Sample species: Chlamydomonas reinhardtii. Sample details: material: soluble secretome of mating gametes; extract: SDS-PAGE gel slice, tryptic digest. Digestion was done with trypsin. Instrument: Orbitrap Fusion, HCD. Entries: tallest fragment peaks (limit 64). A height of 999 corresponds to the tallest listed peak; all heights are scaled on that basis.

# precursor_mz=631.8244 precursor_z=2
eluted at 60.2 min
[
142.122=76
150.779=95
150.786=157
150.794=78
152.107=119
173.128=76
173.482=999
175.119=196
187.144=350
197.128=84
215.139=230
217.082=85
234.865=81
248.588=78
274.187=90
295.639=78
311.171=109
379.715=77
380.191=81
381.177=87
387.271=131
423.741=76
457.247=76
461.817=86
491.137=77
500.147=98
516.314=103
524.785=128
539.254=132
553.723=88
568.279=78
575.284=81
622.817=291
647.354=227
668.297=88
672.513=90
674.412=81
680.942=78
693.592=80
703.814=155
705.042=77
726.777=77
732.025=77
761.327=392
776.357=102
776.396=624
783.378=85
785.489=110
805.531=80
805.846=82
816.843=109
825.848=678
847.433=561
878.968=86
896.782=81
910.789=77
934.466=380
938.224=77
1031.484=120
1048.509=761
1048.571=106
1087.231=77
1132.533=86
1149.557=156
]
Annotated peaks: 175.12 (y1), 187.14 (a2), 197.13 (b2-H2O), 215.14 (b2), 274.19 (y2), 311.17 (b3-H2O), 380.19 (y6-NH3²⁺), 387.27 (y3), 516.31 (y4), 575.28 (y10²⁺), 622.82 (precursor-H2O²⁺), 647.35 (y5), 776.40 (y6), 847.43 (y7), 934.47 (y8), 1031.48 (y9-NH3), 1048.51 (y9), 1132.53 (y10-NH3), 1149.56 (y10)
First choice: LTNSAEMEIVR - 0.99
Precursor error: +0.5 ppm
Bonds covered: 10 of 10
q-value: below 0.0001
Protein's organism: Chlamydomonas reinhardtii